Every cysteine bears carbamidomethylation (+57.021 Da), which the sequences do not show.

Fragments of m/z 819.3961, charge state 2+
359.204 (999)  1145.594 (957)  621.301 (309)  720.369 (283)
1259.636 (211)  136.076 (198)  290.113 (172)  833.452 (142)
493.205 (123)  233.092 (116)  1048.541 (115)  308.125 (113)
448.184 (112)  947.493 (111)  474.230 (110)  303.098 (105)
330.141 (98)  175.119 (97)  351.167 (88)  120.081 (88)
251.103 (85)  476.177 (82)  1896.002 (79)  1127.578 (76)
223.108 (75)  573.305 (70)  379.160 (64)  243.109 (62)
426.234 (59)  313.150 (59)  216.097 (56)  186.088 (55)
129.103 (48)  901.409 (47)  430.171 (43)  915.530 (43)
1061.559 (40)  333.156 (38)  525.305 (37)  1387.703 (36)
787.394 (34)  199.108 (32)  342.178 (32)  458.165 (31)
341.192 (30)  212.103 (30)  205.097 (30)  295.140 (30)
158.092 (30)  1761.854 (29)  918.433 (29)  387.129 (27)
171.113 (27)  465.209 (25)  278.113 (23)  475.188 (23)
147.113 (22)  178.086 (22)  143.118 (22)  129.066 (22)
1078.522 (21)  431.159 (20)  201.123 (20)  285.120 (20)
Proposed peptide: YSGANPTNLVFDPSR
Certainty: 99%
Calculated mass: 1636.7845 Da
Precursor mass error: -4.2 ppm
Matched intensity: 87%
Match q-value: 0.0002
Precursor neutral mass: 1636.778 Da
Order not shown by the fragments: Y1-S2, P13-S14
Fragment ions:
m/z 120.081: imm(F)
m/z 129.066: internal GA
m/z 136.076: imm(Y)
m/z 158.092: y1-NH3
m/z 171.113: internal PT-CO
m/z 175.119: y1
m/z 186.088: internal AN
m/z 199.108: internal PT
m/z 212.103: internal NP
m/z 216.097: internal TN
m/z 223.108: a2
m/z 233.092: b2-H2O
m/z 243.109: internal GAN
m/z 251.103: b2
m/z 290.113: b3-H2O
m/z 295.140: internal NPT-H2O
m/z 308.125: b3
m/z 313.150: internal NPT
m/z 330.141: internal SGAN
m/z 341.192: y3-H2O
m/z 342.178: y3-NH3
m/z 351.167: a4
m/z 359.204: y3
m/z 379.160: b4
m/z 426.234: internal PTNL
m/z 465.209: a5
m/z 474.230: y4
m/z 476.177: b5-NH3
m/z 493.205: b5
m/z 525.305: internal PTNLV
m/z 573.305: y10²⁺
m/z 621.301: y5
m/z 720.369: y6
m/z 833.452: y7
m/z 901.409: b9-NH3
m/z 918.433: b9
m/z 947.493: y8
m/z 1048.541: y9
m/z 1127.578: y10-H2O
m/z 1145.594: y10
m/z 1259.636: y11
m/z 1387.703: y13

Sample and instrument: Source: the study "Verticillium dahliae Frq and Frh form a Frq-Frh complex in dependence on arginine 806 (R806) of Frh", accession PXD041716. Material from Verticillium dahliae JR2 was analysed. Recorded for this sample: strain: JR2; material: mycelium; medium: simulated xylem medium; time: 2 days; extract: GFP pull-down eluate. The proteins had been digested by trypsin. Measured on Q Exactive HF. Processing: isotope clusters collapsed and converted to charge 1; other peaks left as measured.